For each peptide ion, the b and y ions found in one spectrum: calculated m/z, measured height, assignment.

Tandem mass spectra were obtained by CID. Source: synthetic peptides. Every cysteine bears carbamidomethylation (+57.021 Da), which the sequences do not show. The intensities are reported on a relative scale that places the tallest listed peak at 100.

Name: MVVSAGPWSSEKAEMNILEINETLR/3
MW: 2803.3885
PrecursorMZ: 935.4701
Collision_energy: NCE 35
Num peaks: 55
288.203 2 y2
316.672 1 y5++
330.185 2 b3
373.214 1 y6++
389.251 7 y3
417.217 1 b4
488.254 3 b5
494.277 1 y8++
518.293 7 y4
545.275 3 b6
550.819 1 y9++
607.841 1 y10++
630.308 1 b12++
632.336 33 y5
642.328 1 b7
665.827 1 b13++
673.361 3 y11++
730.348 7 b14++
737.882 2 y12++
745.420 30 y6
773.401 3 y13++
795.868 7 b15++
828.407 5 b8
837.448 5 y14++
852.890 19 b16++
874.463 55 y7
901.969 15 y15++
909.432 100 b17++
915.439 6 b9
945.485 2 y16++
965.974 24 b18++
987.547 99 y8
989.002 38 y17++
1002.471 2 b10
1030.495 33 b19++
1082.041 3 y18++
1100.631 12 y9
1130.568 31 y19++
1131.514 6 b11
1144.058 15 b21++
1214.674 12 y10
1259.609 20 b12
1330.646 6 b13
1337.181 1 y24++
1345.714 5 y11
1459.689 3 b14
1474.757 1 y12
1545.794 1 y13
1590.729 3 b15
1673.889 1 y14
1704.772 1 b16
1802.932 1 y15
1817.856 1 b17
1930.940 1 b18
1976.996 1 y17

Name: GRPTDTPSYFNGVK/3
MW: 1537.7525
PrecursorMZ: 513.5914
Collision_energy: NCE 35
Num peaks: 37
147.113 1 y1
152.105 1 y3++
156.095 1 b3++
206.619 1 b4++
209.126 1 y4++
214.130 1 b2
246.181 1 y2
264.132 1 b5++
282.661 1 y5++
303.203 2 y3
311.183 1 b3
314.656 27 b6++
363.182 11 b7++
364.192 6 y6++
406.698 18 b8++
407.708 1 y7++
412.230 2 b4
417.246 3 y4
456.235 100 y8++
488.230 14 b9++
506.759 4 y9++
527.257 20 b5
561.764 4 b10++
564.272 23 y10++
564.314 23 y5
618.786 3 b11++
628.305 58 b6
647.297 1 b12++
663.322 1 y12++
725.358 1 b7
727.377 12 y6
812.390 2 b8
814.409 13 y7
911.462 9 y8
975.453 1 b9
1122.521 1 b10
1236.564 1 b11

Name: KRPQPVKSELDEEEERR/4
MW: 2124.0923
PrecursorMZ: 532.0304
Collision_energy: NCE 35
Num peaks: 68
154.092 1 y3+++
166.114 7 y2++
170.776 1 b4+++
175.119 5 y1
191.632 1 b3++
197.107 1 y4+++
203.127 1 b5+++
230.635 7 y3++
236.150 1 b6+++
240.121 1 y5+++
255.661 1 b4++
278.848 1 b7+++
283.135 1 y6+++
285.203 4 b2
295.156 10 y4++
304.187 6 b5++
321.477 1 y7+++
331.220 13 y2
350.873 3 b9+++
353.722 13 b6++
359.678 12 y5++
382.256 3 b3
417.769 8 b7++
424.199 56 y6++
426.910 2 b11+++
431.197 1 y10+++
460.263 3 y3
461.285 4 b8++
469.925 2 b12+++
473.895 12 y11+++
481.712 7 y7++
506.918 3 y12+++
510.315 20 b4
525.806 5 b9++
538.254 9 y8++
539.269 3 y13+++
555.953 2 b14+++
581.955 1 y14+++
582.348 3 b10++
589.305 2 y4
602.776 9 y9++
607.367 3 b5
614.306 6 y15+++
639.862 33 b11++
646.292 100 y10++
651.001 6 b16+++
666.340 10 y16+++
704.383 9 b12++
706.436 19 b6
710.339 48 y11++
718.348 2 y5
759.873 9 y12++
768.904 7 b13++
808.400 13 y13++
833.426 7 b14++
834.531 4 b7
847.390 3 y6
872.429 1 y14++
897.947 15 b15++
921.563 1 b8
962.417 1 y7
1050.605 1 b9
1075.501 1 y8
1163.690 1 b10
1204.544 1 y9
1278.716 1 b11
1291.576 1 y10
1407.759 1 b12

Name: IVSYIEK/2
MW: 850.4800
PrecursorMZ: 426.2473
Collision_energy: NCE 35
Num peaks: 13
147.113 2 y1
213.160 27 b2
276.155 2 y2
300.192 27 b3
320.171 1 y5++
369.705 2 y6++
389.239 6 y3
463.255 1 b4
552.303 18 y4
576.339 2 b5
639.335 100 y5
705.382 3 b6
738.403 7 y6

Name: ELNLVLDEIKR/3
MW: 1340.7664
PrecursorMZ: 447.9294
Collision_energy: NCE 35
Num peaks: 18
152.111 1 y2++
175.119 1 y1
208.653 1 y3++
243.134 1 b2
273.174 1 y4++
303.214 1 y2
330.687 16 y5++
357.177 1 b3
387.229 94 y6++
416.298 1 y3
436.764 100 y7++
470.261 1 b4
493.306 14 y8++
550.327 16 y9++
569.329 1 b5
660.367 1 y5
773.452 1 y6
797.440 1 b7

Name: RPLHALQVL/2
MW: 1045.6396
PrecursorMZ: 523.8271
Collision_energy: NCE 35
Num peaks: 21
231.170 4 y2
252.656 1 b4++
254.161 2 b2
288.174 1 b5++
344.716 3 b6++
359.229 2 y3
367.245 1 b3
397.250 1 y7++
408.746 82 b7++
445.777 1 y8++
458.280 100 b8++
472.313 1 y4
504.304 4 b4
543.350 1 y5
575.341 4 b5
680.409 2 y6
688.425 11 b6
793.493 1 y7
816.484 10 b7
890.546 1 y8
915.552 1 b8

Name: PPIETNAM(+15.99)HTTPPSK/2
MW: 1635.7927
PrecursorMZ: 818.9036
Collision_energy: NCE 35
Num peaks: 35
234.145 1 y2
308.197 3 b3
331.198 8 y3
428.250 100 y4
437.239 10 b4
457.724 1 y8++
493.242 1 y9++
504.234 1 b9++
529.298 13 y5
538.287 5 b5
550.264 1 y10++
600.788 2 y11++
605.282 3 b11++
630.346 6 y6
652.330 3 b6
665.309 2 y12++
702.335 1 b13++
721.851 9 y13++
723.367 6 b7
745.851 6 b14++
767.405 11 y7
770.377 19 y14++
870.403 4 b8
914.440 4 y8
985.477 5 y9
1007.461 6 b9
1099.520 5 y10
1108.509 11 b10
1200.568 10 y11
1209.557 74 b11
1306.610 1 b12
1329.610 4 y12
1442.694 2 y13
1490.694 1 b14
1539.747 1 y14

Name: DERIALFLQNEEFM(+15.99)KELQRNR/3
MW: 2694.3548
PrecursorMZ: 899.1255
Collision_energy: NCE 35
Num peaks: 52
257.635 1 b4++
287.164 2 y4++
289.162 7 y2
293.153 1 b5++
343.706 30 y5++
401.178 24 b3
408.228 8 y6++
445.263 4 y3
472.275 19 y7++
479.771 4 b8++
514.262 13 b4
543.801 3 b9++
545.793 1 y8++
573.322 4 y4
585.299 10 b5
600.822 7 b10++
619.327 33 y9++
665.344 5 b11++
686.406 26 y5
698.383 22 b6
729.865 2 b12++
803.399 7 b13++
805.391 12 y12++
845.452 39 b7
869.420 7 y13++
925.963 31 y14++
943.543 5 y7
958.536 30 b8
999.497 41 y15++
1005.485 11 b16++
1056.039 42 y16++
1062.027 10 b17++
1086.594 23 b9
1090.579 3 y8
1091.557 55 y17++
1126.057 5 b18++
1148.099 100 y18++
1200.637 17 b10
1204.107 18 b19++
1237.647 26 y9
1261.129 42 b20++
1290.671 1 y20++
1329.680 36 b11
1366.690 1 y10
1458.722 30 b12
1495.732 1 y11
1605.791 6 b13
1609.775 1 y12
1737.834 1 y13
1752.826 1 b14
1850.918 1 y14
1880.921 1 b15

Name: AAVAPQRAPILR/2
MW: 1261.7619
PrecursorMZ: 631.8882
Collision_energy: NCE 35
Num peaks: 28
242.150 32 b3
288.203 5 y2
313.187 9 b4
363.243 3 y6++
383.222 4 b8++
401.287 1 y3
410.240 5 b5
427.272 2 y7++
431.748 7 b9++
475.798 30 y8++
488.290 1 b10++
498.340 30 y4
511.317 23 y9++
538.298 3 b6
544.832 1 b11++
560.851 14 y10++
569.377 34 y5
596.370 9 y11++
694.399 25 b7
725.478 2 y6
765.437 23 b8
853.537 1 y7
862.489 2 b9
950.589 10 y8
975.573 26 b10
1021.627 4 y9
1088.657 100 b11
1120.695 1 y10

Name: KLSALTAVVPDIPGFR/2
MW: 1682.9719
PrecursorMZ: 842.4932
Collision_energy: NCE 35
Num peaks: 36
242.186 1 b2
322.187 1 y2
329.218 1 b3
379.209 1 y3
400.255 2 b4
442.284 1 b9++
476.262 19 y4
500.285 1 y9++
513.340 9 b5
548.324 1 b11++
586.327 2 y11++
589.346 85 y5
614.387 10 b6
653.392 2 b13++
678.388 2 y13++
685.424 22 b7
704.373 3 y6
755.437 3 b15++
778.446 7 y15++
784.493 46 b8
801.425 100 y7
883.561 71 b9
900.494 58 y8
980.614 2 b10
999.562 41 y9
1070.599 33 y10
1095.641 45 b11
1171.647 43 y11
1208.725 15 b12
1284.731 8 y12
1305.778 1 b13
1355.768 3 y13
1362.799 1 b14
1442.800 7 y14
1509.868 3 b15
1555.884 2 y15